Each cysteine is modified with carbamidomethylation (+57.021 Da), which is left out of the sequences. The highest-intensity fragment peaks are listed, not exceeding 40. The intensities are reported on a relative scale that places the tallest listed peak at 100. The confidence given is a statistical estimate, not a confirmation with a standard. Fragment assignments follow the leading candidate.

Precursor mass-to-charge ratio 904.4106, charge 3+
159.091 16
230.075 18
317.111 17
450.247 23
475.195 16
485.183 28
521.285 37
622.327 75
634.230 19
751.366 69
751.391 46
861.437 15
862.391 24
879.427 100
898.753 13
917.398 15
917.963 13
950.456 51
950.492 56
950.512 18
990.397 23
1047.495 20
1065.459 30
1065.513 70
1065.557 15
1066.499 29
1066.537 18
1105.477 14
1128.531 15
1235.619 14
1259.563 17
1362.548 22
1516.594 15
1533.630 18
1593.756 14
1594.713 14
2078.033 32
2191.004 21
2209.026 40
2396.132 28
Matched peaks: 450.247 y3 +QFR | 521.285 y4 +A | 622.327 y5 +T | 751.366 y6 +E | 879.427 y7 +Q | 950.456 y8 +A | 1065.513 y9 +D | 1235.619 y11 +GL | 917.963 y16(2+) | 2209.026 y19 +MNE | 230.075 b3 +DGG | 317.111 b4 +S | 634.230 b6 +WM | 990.397 b9 +NEL | 1362.548 b12 +KED | 1533.630 b14 +NG | 861.437 y7-18 | 862.391 y7-17 | 1047.495 y9-18 | 2191.004 y19-18 | 485.183 b5-18 | 1516.594 b14-17 | 159.091 imm(W)
Peptide: DGGSWMNELKEDNGLDAQETAQFR
Confidence in the match: confident
Modified residues: none
Mass error: +6.3 ppm
Intensity explained: 66%
Precursor neutral mass: 2710.210 Da

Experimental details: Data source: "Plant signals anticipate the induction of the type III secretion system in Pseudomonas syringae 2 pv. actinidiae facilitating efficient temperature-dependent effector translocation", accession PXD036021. The specimen is from Pseudomonas syringae. Enzyme: trypsin. Spectra were acquired on TripleTOF 5600.